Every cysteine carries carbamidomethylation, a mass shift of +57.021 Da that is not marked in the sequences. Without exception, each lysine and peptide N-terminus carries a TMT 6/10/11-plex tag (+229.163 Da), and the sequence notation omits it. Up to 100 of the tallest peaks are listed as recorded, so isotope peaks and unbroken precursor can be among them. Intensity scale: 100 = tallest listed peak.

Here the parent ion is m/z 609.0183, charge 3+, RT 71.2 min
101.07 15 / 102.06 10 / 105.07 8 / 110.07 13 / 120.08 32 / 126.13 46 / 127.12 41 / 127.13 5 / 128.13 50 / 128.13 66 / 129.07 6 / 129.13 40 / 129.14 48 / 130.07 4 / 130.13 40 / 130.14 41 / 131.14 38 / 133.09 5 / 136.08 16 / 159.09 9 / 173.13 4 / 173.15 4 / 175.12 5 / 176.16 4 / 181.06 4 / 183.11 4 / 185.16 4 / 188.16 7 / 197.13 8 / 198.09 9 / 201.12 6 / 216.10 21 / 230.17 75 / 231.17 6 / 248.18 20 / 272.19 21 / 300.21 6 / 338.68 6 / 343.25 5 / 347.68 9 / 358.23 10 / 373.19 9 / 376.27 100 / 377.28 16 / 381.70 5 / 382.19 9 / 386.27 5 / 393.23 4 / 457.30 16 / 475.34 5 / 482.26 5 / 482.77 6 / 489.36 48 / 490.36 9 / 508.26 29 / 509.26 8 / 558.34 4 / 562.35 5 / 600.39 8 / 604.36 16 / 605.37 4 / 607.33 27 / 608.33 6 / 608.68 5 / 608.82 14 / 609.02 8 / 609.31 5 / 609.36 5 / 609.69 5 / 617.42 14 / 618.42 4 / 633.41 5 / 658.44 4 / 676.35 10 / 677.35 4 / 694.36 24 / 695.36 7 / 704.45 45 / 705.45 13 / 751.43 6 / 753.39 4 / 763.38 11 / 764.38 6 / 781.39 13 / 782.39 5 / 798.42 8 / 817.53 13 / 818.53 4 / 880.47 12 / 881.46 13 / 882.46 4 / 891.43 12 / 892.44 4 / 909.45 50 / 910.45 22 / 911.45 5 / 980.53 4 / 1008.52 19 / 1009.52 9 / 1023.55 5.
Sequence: YDVSSQVISQLK
Posterior probability: 99%
Intensity explained: 77%
Bond coverage: 11 of 11
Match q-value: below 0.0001
Precursor neutral mass: 1824.033 Da
Assigned peaks: 376.27 = y1, 230.17 = intact tag, 128.13 = reporter, 909.45 = b6, 128.13 = reporter, 129.14 = reporter, 489.36 = y2, 126.13 = reporter, 704.45 = y4, 130.14 = reporter, 127.12 = reporter, 130.13 = reporter, 129.13 = reporter, 131.14 = reporter, 508.26 = b2, 607.33 = b3, 694.36 = b4, 910.45 = b6 iso1, 216.10 = SQ internal, 1008.52 = b7, 377.28 = y1 iso1, 136.08 = imm Y, 101.07 = imm Q, 617.42 = y3, 705.45 = y4 iso1, 817.53 = y5, 881.46 = a6, 781.39 = b5, 891.43 = b6-H2O, 763.38 = b5-H2O, 676.35 = b4-H2O, 1009.52 = b7 iso1, 490.36 = y2 iso1, 198.09 = SQ-H2O internal, 609.02 = precursor³⁺, 600.39 = y3-NH3, 509.26 = b2 iso1, 695.36 = b4 iso1, 231.17 = intact tag iso1, 201.12 = IS internal, 608.33 = b3 iso1, 764.38 = b5-H2O iso1, 609.36 = precursor³⁺ iso1, 127.13 = reporter, 609.69 = precursor³⁺ iso2, 782.39 = b5 iso1, 911.45 = b6 iso2, 892.44 = b6-H2O iso1, 818.53 = y5 iso1, 618.42 = y3 iso1, 183.11 = IS-H2O internal, 173.13 = IS-CO internal, 882.46 = a6 iso1, 677.35 = b4-H2O iso1, 753.39 = a5, 393.23 = b1, 980.53 = a7

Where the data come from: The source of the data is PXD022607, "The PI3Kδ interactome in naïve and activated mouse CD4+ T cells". Sampled organism(s): Mus musculus. Recorded for this sample: material: CD4+ T cell blasts; extract: streptavidin affinity purification; mixed: p110δ-AviTag vs control pull-down, unstimulated vs TCR-stimulated. The proteins were cleaved with trypsin. Instrument used: Q Exactive Plus. Fragmentation used: HCD.